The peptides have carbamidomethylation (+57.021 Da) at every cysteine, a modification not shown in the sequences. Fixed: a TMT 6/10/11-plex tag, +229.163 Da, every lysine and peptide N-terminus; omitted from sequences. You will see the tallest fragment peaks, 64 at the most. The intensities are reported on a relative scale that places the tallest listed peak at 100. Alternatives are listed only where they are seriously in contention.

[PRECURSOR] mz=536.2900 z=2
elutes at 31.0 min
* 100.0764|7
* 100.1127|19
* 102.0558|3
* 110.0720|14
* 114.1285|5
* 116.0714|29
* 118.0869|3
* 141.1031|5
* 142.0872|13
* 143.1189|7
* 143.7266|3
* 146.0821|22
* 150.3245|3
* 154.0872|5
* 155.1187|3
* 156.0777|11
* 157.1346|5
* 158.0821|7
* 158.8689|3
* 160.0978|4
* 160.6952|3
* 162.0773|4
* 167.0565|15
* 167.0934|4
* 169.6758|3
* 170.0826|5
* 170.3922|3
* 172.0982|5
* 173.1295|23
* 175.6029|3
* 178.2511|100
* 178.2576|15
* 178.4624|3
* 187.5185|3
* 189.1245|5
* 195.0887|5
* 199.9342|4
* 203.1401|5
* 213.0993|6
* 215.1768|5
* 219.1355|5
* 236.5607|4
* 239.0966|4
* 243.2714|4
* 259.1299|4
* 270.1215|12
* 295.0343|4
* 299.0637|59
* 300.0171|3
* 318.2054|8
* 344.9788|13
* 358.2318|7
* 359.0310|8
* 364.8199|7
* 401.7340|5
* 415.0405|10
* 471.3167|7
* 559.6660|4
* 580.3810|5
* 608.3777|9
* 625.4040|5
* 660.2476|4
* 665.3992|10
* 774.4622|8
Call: AGLHGHGGH
Chance of being right: 0.85
Mods: only the fixed ones | Monoisotopic mass: 1070.5573 Da | Backbone bonds with an ion: 7 of 8 | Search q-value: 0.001 | Protein: Dinitrogenase iron-molybdenum cofactor biosynthesis protein (Dhaf_1982, B8FRA7) | Location: 114-122 | Protein's organism: Desulfitobacterium hafniense | Neutral mass: 1070.565 Da | Cleavage: one end was not made by the enzyme
Peak assignments:
mz,ion
110.0720,immonium H
156.0777,y1
195.0887,y2-H2O
213.0993,y2
270.1215,y3
358.2318,b2
401.7340,b6++
471.3167,b3
580.3810,a4
608.3777,b4
665.3992,b5

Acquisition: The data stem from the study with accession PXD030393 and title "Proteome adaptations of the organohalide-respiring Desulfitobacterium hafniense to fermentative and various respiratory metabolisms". Derived from Desulfitobacterium hafniense DCB-2. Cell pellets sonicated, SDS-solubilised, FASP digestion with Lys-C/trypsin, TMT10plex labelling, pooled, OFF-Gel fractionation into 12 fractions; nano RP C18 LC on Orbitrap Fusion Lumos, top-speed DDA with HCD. The sample: strain: DCB-2; material: cells; extract: OFF-Gel peptide fraction; fraction: 10. Proteins were proteolysed with trypsin. Acquired on Orbitrap Fusion Lumos with HCD.